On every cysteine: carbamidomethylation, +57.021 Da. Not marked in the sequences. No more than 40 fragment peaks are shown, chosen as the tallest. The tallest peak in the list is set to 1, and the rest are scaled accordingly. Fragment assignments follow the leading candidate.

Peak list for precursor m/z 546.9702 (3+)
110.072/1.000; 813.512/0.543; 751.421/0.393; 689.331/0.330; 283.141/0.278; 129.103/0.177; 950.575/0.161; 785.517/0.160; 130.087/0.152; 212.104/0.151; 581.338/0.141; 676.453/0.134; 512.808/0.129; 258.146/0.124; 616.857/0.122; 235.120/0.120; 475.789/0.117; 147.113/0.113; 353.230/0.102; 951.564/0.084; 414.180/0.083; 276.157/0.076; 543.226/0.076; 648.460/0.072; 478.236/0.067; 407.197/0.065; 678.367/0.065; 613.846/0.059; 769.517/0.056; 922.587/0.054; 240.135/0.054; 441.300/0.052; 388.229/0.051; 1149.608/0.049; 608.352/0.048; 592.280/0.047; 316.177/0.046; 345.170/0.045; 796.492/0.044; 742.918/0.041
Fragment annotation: 147.113 = y1 +K, 276.157 = y2 +E, 407.197 = y3 +M, 478.236 = y4 +A, 592.280 = y5 +N, 689.331 = y6 +P, 345.170 = y6^2, 1149.608 = y10, 751.421 = y13^2 +PVR, 235.120 = b2 +HP, 813.512 = b7, 950.575 = b8 +H, 475.789 = b8^2, 581.338 = b10^2 +PN, 616.857 = b11^2 +A, 129.103 = y1-H2O, 130.087 = y1-NH3, 258.146 = y2-H2O, 316.177 = b3-H2O, 796.492 = b7-NH3, 785.517 = a7, 212.104 = internal PN, 283.141 = internal PNA, 353.230 = internal PVR, 414.180 = internal PNAM, 543.226 = internal PNAME, 676.453 = internal PVRPII, 110.072 = imm(H)
Best candidate: HPVRPIIHPNAMEK (0.99)
Precursor error: +3.9 ppm | Share of listed intensity explained: 87% | Backbone bonds with an ion: 10 of 13 | Protein's organism: Homo sapiens

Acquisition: The sample was taken from Homo sapiens. The peptides come from proteins digested with trypsin. Peptides were fragmented with HCD.